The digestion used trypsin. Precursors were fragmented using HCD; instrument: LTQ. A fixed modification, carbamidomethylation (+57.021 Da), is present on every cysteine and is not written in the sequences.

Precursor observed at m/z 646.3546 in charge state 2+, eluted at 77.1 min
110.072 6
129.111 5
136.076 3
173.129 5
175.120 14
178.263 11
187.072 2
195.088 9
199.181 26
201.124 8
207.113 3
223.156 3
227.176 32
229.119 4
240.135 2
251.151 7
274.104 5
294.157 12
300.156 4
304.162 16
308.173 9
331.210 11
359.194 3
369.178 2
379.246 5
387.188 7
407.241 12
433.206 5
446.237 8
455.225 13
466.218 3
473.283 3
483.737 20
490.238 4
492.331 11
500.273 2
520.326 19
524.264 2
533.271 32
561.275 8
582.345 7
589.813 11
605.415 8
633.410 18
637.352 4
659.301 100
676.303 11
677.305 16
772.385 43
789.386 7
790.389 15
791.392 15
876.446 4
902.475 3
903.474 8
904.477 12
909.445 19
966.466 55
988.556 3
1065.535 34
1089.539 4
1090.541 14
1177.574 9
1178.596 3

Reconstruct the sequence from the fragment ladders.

The precursor is at m/z 646.3546, its charge is 2+, and its neutral mass is 1290.695 Da.

Take water plus a proton (19.018) as the start and read the y series from the C-terminus:
y1 175.120: +156.102 = R
y2 304.162: +129.042 = E
y3 433.206: +129.044 = E
y5 659.301: +226.095 = a gap consistent with E + P
y6 772.385: +113.084 = L/I
y7 909.445: +137.060 = H
y8 966.466: +57.021 = G
y9 1065.535: +99.069 = V
Beyond the last y ion, up to the whole peptide (MH+): 226.17 = a gap consistent with L/I + L/I

b-ion ladder, read starting at the N-terminus, from a single proton (1.007):
b2 227.176: +226.169 = a gap consistent with L/I + L/I
b ion 520.326: +293.150 = a gap consistent with H + R
b ion 633.410: +113.084 = L/I
b ion 988.556: +355.146 = an open gap
Delta mass, final b ion to full peptide (MH+ minus water): 285.14 = a gap consistent with E + R, or V + W

Reading, N- to C-terminus: [gap 226.169]VGHL[gap 226.095]EER (unresolved stretches are given as masses). Leu and Ile weigh the same, so both are written L.

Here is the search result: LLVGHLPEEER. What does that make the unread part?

LL weighs 226.168, for the gap of 226.169.
PE weighs 226.095, for the gap of 226.095.
Total: 1290.693 Da calculated, 1290.695 Da from the precursor.

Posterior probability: 0.99
Ions assigned: 110.072 -> Imm-H; 175.120 -> y1; 195.088 -> internal-GH; 199.181 -> a2; 223.156 -> internal-HL-CO; 227.176 -> b2; 251.151 -> internal-HL; 294.157 -> internal-VGH; 304.162 -> y2; 308.173 -> internal-GHL; 407.241 -> internal-LVGH; 433.206 -> y3; 455.225 -> y7^2+; 483.737 -> y8^2+; 492.331 -> a5; 520.326 -> b5; 524.264 -> y9-H2O^2+; 533.271 -> y9^2+; 589.813 -> y10^2+; 605.415 -> a6; 633.410 -> b6; 637.352 -> parent-H2O^2+; 659.301 -> y5; 772.385 -> y6; 909.445 -> y7; 966.466 -> y8; 988.556 -> b9; 1065.535 -> y9
Likely co-fragmented peptide: LSGELLDASNNR, 2+, precursor 644.83. Ions: 201.124 -> b2; 387.188 -> b4; 490.238 -> y4; 500.273 -> b5; 561.275 -> y5; 676.303 -> y6; 789.386 -> y7; 902.475 -> y8